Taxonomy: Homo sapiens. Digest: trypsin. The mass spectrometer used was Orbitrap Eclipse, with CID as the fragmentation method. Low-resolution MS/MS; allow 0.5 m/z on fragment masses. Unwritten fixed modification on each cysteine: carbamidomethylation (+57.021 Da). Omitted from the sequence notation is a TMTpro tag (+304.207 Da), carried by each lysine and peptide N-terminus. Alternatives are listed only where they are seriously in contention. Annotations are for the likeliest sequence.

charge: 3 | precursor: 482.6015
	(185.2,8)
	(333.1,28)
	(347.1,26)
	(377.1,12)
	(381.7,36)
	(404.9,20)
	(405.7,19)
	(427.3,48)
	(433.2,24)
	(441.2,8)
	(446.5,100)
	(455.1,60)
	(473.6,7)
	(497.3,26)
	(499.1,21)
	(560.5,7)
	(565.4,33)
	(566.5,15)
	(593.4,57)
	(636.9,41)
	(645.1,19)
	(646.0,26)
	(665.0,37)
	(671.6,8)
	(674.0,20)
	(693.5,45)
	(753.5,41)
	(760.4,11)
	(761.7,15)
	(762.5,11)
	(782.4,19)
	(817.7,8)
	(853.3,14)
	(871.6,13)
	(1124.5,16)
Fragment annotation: y3 +SAR = 333.1, y4 +L = 446.5, y5 +F = 593.4, y6 +C = 753.5, y6++ = 377.1, y7++ +Q = 441.2, b2 +IF = 565.4, b3 +Q = 693.5, b4 +C = 853.3, b4++ = 427.3, b2 iso1 = 566.5
Top candidate: IFQCFLSAR (high, 99%)
Precursor mass error: +0.4 ppm | Bonds covered: 5 of 8 | Protein: Probable E3 ubiquitin-protein ligase HERC1 (HERC1, Q15751) | Residues: 1385-1393 | Organism: Homo sapiens | Residues the ladder does not order: I1-F2, S7-R9